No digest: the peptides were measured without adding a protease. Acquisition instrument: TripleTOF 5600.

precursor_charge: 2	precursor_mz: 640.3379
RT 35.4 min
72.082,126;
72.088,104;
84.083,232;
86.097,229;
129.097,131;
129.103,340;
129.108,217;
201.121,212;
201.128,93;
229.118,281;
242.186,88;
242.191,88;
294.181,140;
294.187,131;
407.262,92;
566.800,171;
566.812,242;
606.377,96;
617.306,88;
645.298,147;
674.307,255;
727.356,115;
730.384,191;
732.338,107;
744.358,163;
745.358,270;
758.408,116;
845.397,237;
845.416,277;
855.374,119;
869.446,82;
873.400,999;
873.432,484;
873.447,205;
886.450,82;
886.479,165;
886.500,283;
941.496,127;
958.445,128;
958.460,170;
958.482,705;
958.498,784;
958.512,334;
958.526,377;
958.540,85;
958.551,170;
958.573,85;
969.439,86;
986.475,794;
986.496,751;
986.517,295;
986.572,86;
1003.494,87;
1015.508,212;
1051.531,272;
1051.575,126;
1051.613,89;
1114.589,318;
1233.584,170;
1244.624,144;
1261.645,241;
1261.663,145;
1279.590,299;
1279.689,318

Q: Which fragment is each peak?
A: 294.181 [y2] | 407.262 [y3] | 606.377 [y5] | 1051.575 [y9] | 229.118 [b2] | 674.307 [b6] | 745.358 [b7] | 873.400 [b8] | 986.496 [b9] | 1114.589 [b10] | 727.356 [b7-H2O] | 855.374 [b8-H2O] | 969.439 [b9-NH3] | 201.121 [a2] | 845.416 [a8] | 958.498 [a9] | 72.082 [Imm-V] | 84.083 [Imm-K-NH3] | 86.097 [Imm-L/I]

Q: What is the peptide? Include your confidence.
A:
  VESSRDAQIKF 0.99

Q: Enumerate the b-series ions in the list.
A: b2, b6, b7, b8, b9 and b10.

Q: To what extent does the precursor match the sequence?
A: The m/z calculates to 640.3357, so the error is +3.5 ppm.

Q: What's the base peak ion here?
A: At m/z 873.400 the ion is b8, which denotes the first 8 residues (VESSRDAQ), charge 1+.